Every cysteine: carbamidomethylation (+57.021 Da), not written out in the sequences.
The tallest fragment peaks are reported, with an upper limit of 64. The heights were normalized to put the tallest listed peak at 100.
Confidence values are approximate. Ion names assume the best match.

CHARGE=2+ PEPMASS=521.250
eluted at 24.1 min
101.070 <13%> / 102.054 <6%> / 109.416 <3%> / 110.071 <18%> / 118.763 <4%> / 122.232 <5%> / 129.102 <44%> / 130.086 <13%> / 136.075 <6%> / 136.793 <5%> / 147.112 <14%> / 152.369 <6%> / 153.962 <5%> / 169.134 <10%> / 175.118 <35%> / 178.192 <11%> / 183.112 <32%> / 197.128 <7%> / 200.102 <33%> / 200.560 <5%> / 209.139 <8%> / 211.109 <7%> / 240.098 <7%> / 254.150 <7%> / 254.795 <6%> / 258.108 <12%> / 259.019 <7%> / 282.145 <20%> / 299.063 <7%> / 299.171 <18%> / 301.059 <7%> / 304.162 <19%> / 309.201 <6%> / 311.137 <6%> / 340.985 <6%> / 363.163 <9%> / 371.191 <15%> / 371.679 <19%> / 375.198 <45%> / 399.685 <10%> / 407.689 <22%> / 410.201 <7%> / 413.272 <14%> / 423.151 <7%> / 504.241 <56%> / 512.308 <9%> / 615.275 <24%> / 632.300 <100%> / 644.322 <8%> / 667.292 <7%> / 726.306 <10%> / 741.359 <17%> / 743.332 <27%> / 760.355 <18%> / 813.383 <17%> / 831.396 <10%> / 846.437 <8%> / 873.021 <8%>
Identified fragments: y1 +R at 175.118, y2 +E at 304.162, y3 +A at 375.198, y4 +E at 504.241, y5 +Q at 632.300, y6 +Q at 760.355, y7 +A at 831.396, b2 +[Gln->pyro-Glu]-QV at 211.109, b3 +A at 282.145, b4 +Q at 410.201, y5-NH3 at 615.275, y6-NH3 at 743.332, y6-H2O^2 at 371.679, y7-H2O at 813.383, y7-NH3^2 at 407.689, a2 at 183.112, a3 at 254.150, internal AQ at 200.102, internal QE-H2O at 240.098, internal QE at 258.108, internal VAQ at 299.171, immonium Q at 101.070, immonium E at 102.054
Assignment: [Gln->pyro-Glu]-QVAQQEAER
Confidence: near certain
Modifications: cyclisation to pyroglutamate on the N-terminus; Matched intensity: 62%; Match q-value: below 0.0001; Protein match: Prohibitin 1 (PHB1, P35232)

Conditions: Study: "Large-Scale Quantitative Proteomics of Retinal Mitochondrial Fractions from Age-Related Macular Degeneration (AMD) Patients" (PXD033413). The analysed material came from Homo sapiens. The sample: material: retinal pigment epithelium, organelle-enriched fraction; clinical group: no AMD (Minnesota Grading System stage 1). Peptides were generated by digestion with trypsin. Recorded on Orbitrap Fusion Lumos.